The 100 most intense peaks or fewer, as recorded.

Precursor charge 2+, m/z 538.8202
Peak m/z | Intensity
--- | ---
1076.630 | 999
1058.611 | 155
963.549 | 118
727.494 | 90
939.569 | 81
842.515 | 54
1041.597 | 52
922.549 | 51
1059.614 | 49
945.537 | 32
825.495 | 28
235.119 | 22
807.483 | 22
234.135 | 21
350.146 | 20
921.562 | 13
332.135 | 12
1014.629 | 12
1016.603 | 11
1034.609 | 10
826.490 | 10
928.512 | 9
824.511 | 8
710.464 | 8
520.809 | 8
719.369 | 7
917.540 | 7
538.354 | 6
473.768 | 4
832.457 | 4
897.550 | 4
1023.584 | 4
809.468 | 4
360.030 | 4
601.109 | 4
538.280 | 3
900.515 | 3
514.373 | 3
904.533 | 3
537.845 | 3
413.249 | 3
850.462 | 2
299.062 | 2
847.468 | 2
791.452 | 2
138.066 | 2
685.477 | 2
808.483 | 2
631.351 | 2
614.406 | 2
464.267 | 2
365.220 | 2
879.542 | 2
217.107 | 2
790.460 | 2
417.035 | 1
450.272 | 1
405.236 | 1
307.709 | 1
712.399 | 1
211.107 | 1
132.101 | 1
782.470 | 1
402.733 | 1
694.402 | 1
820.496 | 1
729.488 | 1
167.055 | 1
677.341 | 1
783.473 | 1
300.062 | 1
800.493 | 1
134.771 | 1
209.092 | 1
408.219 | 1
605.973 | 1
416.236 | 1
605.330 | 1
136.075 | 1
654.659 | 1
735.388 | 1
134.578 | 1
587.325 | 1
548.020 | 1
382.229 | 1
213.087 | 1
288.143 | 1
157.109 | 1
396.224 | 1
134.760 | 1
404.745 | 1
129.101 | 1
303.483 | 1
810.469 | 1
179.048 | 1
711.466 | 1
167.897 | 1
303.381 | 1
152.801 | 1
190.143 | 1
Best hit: HPDGRRLLL (almost certain, 99%)
Modified residues: none
Elemental formula: C47H81N17O12
Matched intensity: 72%
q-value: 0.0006
From protein: Plexin-C1 (PLXNC1, O60486)
Position in protein: 287-295
Neutral mass: 1075.626 Da
Ions assigned:
| m/z | ion |
|---|---|
| 132.101 | y1 +L |
| 514.373 | y4 +RLL |
| 727.494 | y6 +GR |
| 842.515 | y7 +D |
| 939.569 | y8 +P |
| 235.119 | b2 +HP |
| 350.146 | b3 +D |
| 719.369 | b6 +GRR |
| 832.457 | b7 +L |
| 945.537 | b8 +L |
| 710.464 | y6-NH3 |
| 824.511 | y7-H2O |
| 825.495 | y7-NH3 |
| 413.249 | y7-NH3^2 |
| 921.562 | y8-H2O |
| 922.549 | y8-NH3 |
| 217.107 | b2-H2O |
| 332.135 | b3-H2O |
| 408.219 | b7-NH3^2 |
| 928.512 | b8-NH3 |
| 464.267 | b8-H2O^2 |
| 917.540 | a8 |
| 1076.630 | p |
| 711.466 | y6-NH3 M+1 |

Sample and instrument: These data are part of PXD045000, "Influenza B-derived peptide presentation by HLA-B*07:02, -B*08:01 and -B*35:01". The material is from Homo sapiens. The sample: strain: C1R.B*07:02; material: B-lymphoblastoid cells; genotype: transfected with HLA-B*07:02; treatment: uninfected; extract: HLA class I peptides immunopurified with W6/32 antibody; fraction: pool 8. Measurement was carried out with no protease digestion. Analysis was carried out on Q Exactive.